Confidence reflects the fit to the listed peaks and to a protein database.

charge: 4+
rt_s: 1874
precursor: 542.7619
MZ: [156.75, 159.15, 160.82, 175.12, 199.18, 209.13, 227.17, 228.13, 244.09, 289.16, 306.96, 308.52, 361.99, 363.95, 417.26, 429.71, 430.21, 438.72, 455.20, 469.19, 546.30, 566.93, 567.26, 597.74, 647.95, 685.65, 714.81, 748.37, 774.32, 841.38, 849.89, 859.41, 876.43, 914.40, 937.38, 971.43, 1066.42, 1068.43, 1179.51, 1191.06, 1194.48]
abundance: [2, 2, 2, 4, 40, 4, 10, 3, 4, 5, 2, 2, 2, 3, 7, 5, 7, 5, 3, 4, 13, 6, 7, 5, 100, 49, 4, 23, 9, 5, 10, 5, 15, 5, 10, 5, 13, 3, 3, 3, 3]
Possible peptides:
1) ILNEMRDQYEQMAEKNR	99%
Modifications: none | Molecular formula: C89H146N28O31S2 | Matched intensity: 81% | Protein: Keratin, type I cytoskeletal 16 (KRT16, P08779) | Protein positions: 285-301 | Stretches of unproven order: M5-E10, M12-A13
Assigned peaks: 647.95 y15^3; 685.65 y16^3; 199.18 a2; 748.37 y6; 876.43 y7; 546.30 y4; 849.89 y13^2; 227.17 b2; 567.26 y13^3 iso1; 417.26 y3; 430.21 y7-NH3^2; 566.93 y13^3; 438.72 y7^2; 859.41 y7-NH3; 289.16 y2; 841.38 y13-NH3^2; 971.43 y15^2; 429.71 y7-H2O^2; 914.40 y14^2; 175.12 y1; 244.09 int(NE); 209.13 y3^2; 228.13 int(LN)

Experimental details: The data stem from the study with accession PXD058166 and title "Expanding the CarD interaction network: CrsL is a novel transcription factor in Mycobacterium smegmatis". Sample species: Mycolicibacterium smegmatis. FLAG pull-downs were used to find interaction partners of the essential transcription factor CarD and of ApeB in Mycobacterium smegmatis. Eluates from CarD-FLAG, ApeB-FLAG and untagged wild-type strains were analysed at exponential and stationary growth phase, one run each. Experimental condition: material: cells; genotype: CarD-FLAG; treatment: anhydrotetracycline induction; dose: 1 ng/mL anhydrotetracycline; time: exponential phase (6 h); medium: Middlebrook 7H9 with 0.2% glycerol and 0.05% Tween 80; extract: anti-FLAG immunoprecipitation eluate. Enzymatic digestion was performed using trypsin. The instrument was Orbitrap Fusion Lumos, and the fragmentation method was HCD.